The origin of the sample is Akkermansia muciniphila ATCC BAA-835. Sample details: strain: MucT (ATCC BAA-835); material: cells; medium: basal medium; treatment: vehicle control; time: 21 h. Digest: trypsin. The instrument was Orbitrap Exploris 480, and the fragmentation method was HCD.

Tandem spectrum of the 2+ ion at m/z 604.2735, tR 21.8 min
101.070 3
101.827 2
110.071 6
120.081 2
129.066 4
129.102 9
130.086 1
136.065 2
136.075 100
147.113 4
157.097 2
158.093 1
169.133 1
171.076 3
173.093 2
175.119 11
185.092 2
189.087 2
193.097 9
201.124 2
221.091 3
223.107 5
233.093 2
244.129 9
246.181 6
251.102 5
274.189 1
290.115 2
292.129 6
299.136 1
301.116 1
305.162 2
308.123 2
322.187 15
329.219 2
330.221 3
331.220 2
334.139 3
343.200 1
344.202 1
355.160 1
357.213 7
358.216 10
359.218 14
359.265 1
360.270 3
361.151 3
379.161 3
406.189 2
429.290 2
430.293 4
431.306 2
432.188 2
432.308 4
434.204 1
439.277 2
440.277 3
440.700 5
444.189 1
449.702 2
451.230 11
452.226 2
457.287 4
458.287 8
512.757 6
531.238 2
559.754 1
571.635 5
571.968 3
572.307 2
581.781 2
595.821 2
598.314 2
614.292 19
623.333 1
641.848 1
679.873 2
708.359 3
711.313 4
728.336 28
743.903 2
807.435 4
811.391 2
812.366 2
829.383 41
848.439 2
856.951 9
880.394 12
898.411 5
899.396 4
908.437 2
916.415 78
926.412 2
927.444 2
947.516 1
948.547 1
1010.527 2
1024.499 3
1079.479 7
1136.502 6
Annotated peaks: {"y1 +R": 175.12, "y2 +F": 322.19, "y3 +E": 451.23, "y4 +Y": 614.29, "y5 +N": 728.34, "y6 +T": 829.38, "y7 +S": 916.42, "y8 +Y": 1079.48, "y9 +G": 1136.50, "b2 +AG": 129.07, "b3 +Y": 292.13, "b4 +S": 379.16, "y1-NH3": 158.09, "y2-NH3": 305.16, "y3-NH3": 434.20, "y5-NH3": 711.31, "y6-H2O 2+": 406.19, "y7-H2O": 898.41, "y7-NH3": 899.40, "y7-H2O 2+": 449.70, "y8-H2O 2+": 531.24, "y9-H2O 2+": 559.75, "b4-H2O": 361.15, "a2": 101.07, "int ST-H2O": 171.08, "int ST": 189.09, "int GY-CO": 193.10, "int GY": 221.09, "int YS-CO": 223.11, "int YS-H2O": 233.09, "int YS": 251.10, "int GYS-H2O": 290.12, "int GYS": 308.12, "imm. F": 120.08, "imm. Y": 136.08}
Peptide: AGYSTNYEFR, confident, 99%
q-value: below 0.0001
Protein match: Uncharacterized protein (Amuc_0433, B2UNF9)
Residues: 46-55